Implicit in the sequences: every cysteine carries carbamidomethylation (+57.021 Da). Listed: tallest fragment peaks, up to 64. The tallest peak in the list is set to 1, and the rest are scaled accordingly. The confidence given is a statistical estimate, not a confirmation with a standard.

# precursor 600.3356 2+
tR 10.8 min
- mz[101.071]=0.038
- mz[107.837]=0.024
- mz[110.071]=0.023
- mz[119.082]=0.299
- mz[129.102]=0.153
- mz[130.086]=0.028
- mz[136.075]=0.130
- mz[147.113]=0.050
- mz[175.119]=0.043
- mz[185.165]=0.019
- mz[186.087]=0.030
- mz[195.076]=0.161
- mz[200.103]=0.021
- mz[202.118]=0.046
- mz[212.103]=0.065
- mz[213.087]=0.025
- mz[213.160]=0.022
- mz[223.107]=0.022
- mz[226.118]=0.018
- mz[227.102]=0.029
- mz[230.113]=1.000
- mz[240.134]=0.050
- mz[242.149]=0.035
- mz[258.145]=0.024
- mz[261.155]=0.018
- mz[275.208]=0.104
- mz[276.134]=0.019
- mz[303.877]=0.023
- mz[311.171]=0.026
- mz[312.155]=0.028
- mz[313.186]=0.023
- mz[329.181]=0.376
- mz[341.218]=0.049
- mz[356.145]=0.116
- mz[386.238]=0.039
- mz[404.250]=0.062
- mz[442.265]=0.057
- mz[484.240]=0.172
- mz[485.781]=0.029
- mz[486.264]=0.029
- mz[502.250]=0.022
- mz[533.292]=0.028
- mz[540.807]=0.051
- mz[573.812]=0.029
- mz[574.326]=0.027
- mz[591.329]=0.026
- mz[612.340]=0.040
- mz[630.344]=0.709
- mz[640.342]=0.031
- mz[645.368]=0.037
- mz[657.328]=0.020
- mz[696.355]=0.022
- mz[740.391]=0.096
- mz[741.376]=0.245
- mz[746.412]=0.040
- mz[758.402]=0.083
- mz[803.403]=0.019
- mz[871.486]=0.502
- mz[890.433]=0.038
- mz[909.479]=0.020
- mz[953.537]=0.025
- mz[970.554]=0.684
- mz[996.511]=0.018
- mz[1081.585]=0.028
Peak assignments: y1 +K 147.113; y2 +K 275.208; y3 +E 404.250; y4 +E 533.292; y5 +P 630.344; y6 +Q 758.402; y7 +L 871.486; y8 +V 970.554; y8²⁺ 485.781; b2 +TQ 230.113; b3 +V 329.181; b4 +L 442.265; y1-H2O 129.102; y1-NH3 130.086; y3-H2O 386.238; y5-H2O 612.340; y6-H2O 740.391; y6-NH3 741.376; y8-NH3 953.537; y9-NH3 1081.585; y9-H2O²⁺ 540.807; b2-H2O 212.103; b2-NH3 213.087; b3-H2O 311.171; b3-NH3 312.155; a2 202.118; p-H2O²⁺ 591.329; int VL-CO 185.165; int VL 213.160; int QP 226.118; int PE 227.102; int EK-H2O 240.134; int LQ 242.149; int EK 258.145; int QVL 341.218; int PEE 356.145; int PEEK 484.240; immonium Q 101.071
Peptide candidates:
* TQVLQPEEKK (0.99)
Chemical formula: C52H90N14O18
Protein match: Mitochondrial inner membrane m-AAA protease component AFG3L2 (AFG3L2, Q9Y4W6)
Probably co-isolated: KTGQAPGYSYTAANKNK (3+), giving y2 261.155; b5 486.264; y5 574.326; b7 640.342; y6 645.368; y7 746.412; b8 803.403; b9 890.433; y8 909.479; y9 996.511

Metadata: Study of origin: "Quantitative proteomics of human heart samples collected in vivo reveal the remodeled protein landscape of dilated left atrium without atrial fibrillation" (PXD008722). Sample: Homo sapiens. Conditions of this sample: material: right atrium biopsy; clinical group: mitral valve regurgitation; fraction: 11. The proteins underwent trypsin digestion. Acquired on Q Exactive with HCD.